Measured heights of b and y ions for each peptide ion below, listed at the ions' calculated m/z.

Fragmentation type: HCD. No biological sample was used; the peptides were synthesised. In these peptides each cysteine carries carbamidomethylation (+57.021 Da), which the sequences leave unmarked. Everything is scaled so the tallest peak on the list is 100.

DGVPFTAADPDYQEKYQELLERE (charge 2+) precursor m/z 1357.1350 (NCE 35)
173.056   7 (b(2))
272.124   37 (b(3))
304.162   34 (y(2))
369.177   22 (b(4))
433.204   27 (y(3))
516.245   12 (b(5))
546.288   32 (y(4))
617.293   20 (b(6))
659.372   37 (y(5))
688.330   17 (b(7))
759.367   12 (b(8))
788.415   24 (y(6))
814.402   17 (y(12) 2+)
874.394   12 (b(9))
916.473   29 (y(7))
920.442   100 (y(14) 2+)
977.955   10 (y(15) 2+)
1013.474   10 (y(16) 2+)
1048.992   10 (y(17) 2+)
1079.537   34 (y(8))
1099.516   17 (y(18) 2+)
1173.050   2 (y(19) 2+)
1207.632   22 (y(9))
1221.577   83 (y(20) 2+)
1299.622   7 (y(22) 2+)
1336.674   15 (y(10))
1464.733   5 (y(11))

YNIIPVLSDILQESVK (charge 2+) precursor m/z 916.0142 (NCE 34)
147.113   2 (y(1))
278.114   100 (b(2))
333.213   2 (y(3))
391.198   34 (b(3))
462.256   2 (y(4))
504.282   1 (b(4))
590.314   5 (y(5))
664.377   1 (y(12) 2+)
703.398   7 (y(6))
816.483   5 (y(7))
931.509   3 (y(8))
1018.542   9 (y(9))
1131.626   8 (y(10))
1230.694   3 (y(11))
1327.747   53 (y(12))
1440.831   4 (y(13))

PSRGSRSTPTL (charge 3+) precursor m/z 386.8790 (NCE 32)
132.102   35 (y(1))
233.150   2 (y(2))
321.178   5 (b(6) 2+)
330.202   1 (y(3))
341.193   2 (b(3))
364.694   7 (b(7) 2+)
381.211   2 (y(7) 2+)
415.217   100 (b(8) 2+)
463.744   3 (b(9) 2+)
514.268   35 (b(10) 2+)
531.289   3 (y(10) 2+)

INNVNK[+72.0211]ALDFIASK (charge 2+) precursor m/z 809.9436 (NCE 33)
147.113   24 (y(1))
228.134   86 (b(2))
234.145   30 (y(2))
305.182   53 (y(3))
342.177   71 (b(3))
418.266   23 (y(4))
441.246   11 (b(4))
555.289   5 (b(5))
565.334   34 (y(5))
680.361   38 (y(6))
755.405   9 (b(6))
793.445   33 (y(7))
864.483   81 (y(8))
1064.599   37 (y(9))
1178.642   100 (y(10))
1277.710   26 (y(11))
1391.753   15 (y(12))

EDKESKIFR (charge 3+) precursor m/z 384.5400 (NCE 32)
175.119   40 (y(1))
218.139   2 (y(3) 2+)
282.187   3 (y(4) 2+)
322.187   100 (y(2))
325.703   6 (y(5) 2+)
373.172   4 (b(3))
435.271   100 (y(3))
454.272   5 (y(7) 2+)
502.214   3 (b(4))
511.785   4 (y(8) 2+)
563.366   8 (y(4))
650.398   14 (y(5))
779.441   11 (y(6))

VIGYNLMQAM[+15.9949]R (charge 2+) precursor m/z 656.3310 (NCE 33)
175.119   16 (y(1))
213.160   66 (b(2))
322.154   4 (y(2))
765.375   67 (y(6))
879.418   100 (y(7))
1099.502   56 (y(9))
1212.586   3 (y(10))

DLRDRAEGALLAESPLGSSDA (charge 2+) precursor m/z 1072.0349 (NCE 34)
205.082   6 (y(2))
292.114   4 (y(3))
385.219   11 (b(3))
436.167   8 (y(5))
500.246   37 (b(4))
549.289   7 (b(10) 2+)
605.831   7 (b(11) 2+)
641.349   12 (b(12) 2+)
646.304   49 (y(7))
656.347   8 (b(5))
705.870   33 (b(13) 2+)
727.385   5 (b(6))
733.336   26 (y(8))
749.386   14 (b(14) 2+)
797.913   4 (b(15) 2+)
854.455   12 (b(16) 2+)
856.427   11 (b(7))
862.379   3 (y(9))
882.966   10 (b(17) 2+)
926.482   6 (b(18) 2+)
933.416   3 (y(10))
969.998   28 (b(19) 2+)
1014.521   100 (y(20) 2+)
1027.511   97 (b(20) 2+)
1410.734   5 (b(13))

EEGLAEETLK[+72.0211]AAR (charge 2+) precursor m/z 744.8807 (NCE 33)
175.119   21 (y(1))
246.156   6 (y(2))
259.092   13 (b(2))
316.114   21 (b(3))
317.193   16 (y(3))
429.198   5 (b(4))
517.309   14 (y(4))
630.393   13 (y(5))
731.441   33 (y(6))
860.484   49 (y(7))
989.526   78 (y(8))
1060.563   100 (y(9))
1173.647   6 (y(10))
1230.669   24 (y(11))